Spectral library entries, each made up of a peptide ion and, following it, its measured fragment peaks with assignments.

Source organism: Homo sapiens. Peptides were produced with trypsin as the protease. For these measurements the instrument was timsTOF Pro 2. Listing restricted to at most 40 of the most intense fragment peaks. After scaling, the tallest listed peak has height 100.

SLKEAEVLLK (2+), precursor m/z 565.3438
429.202; 5 / 458.239; 6 / 472.355; 4 y4 / 526.315; 4 / 529.295; 6 b5 / 542.278; 5 / 556.803; 4 / 557.292; 16
601.389; 5 y5 / 603.328; 5 / 642.377; 5 / 653.348; 4 / 655.362; 4 / 658.340; 4 b6 / 659.292; 5 / 659.342; 7
670.380; 16 / 672.428; 36 y6 / 674.338; 19 / 685.349; 6 / 741.441; 5 / 757.407; 20 b7 / 772.424; 4 / 783.454; 13 y7-H2O
785.466; 4 / 787.427; 6 / 800.410; 5 / 801.465; 72 y7 / 842.391; 3 / 870.493; 19 b8 / 872.507; 6 / 885.439; 5
888.484; 7 / 912.544; 7 y8-NH3 / 929.557; 100 y8 / 946.432; 4 / 955.485; 4 / 983.567; 5 b9 / 1042.639; 6 y9 / 1129.679; 87 prec
Estimated confidence: 0.99

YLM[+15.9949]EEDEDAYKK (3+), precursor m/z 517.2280
249.156; 26 a2 / 250.233; 21 / 438.270; 21 y3 / 450.905; 27 / 495.893; 29 prec-CH4SO^3 / 509.307; 40 y4 / 511.193; 16 / 511.272; 26
521.155; 22 internal M[+15.9949]EED / 553.327; 18 / 557.272; 17 / 586.752; 21 / 607.296; 43 / 619.257; 25 / 624.333; 59 y5 / 627.213; 25
627.319; 18 / 671.221; 16 / 684.795; 21 y11-H2O^2 / 691.333; 29 / 719.360; 22 / 753.375; 50 y6 / 771.413; 17 / 797.307; 21 b6
846.311; 18 / 868.404; 100 y7 / 898.344; 16 / 979.439; 24 y8-H2O / 997.441; 31 y8 / 999.381; 21 / 1033.588; 68 / 1065.410; 16
1090.471; 20 / 1108.490; 30 / 1126.508; 37 / 1136.476; 29 / 1192.502; 61 / 1209.532; 35 y10-CH4SO / 1274.520; 41 / 1386.630; 66
Estimated confidence: 0.99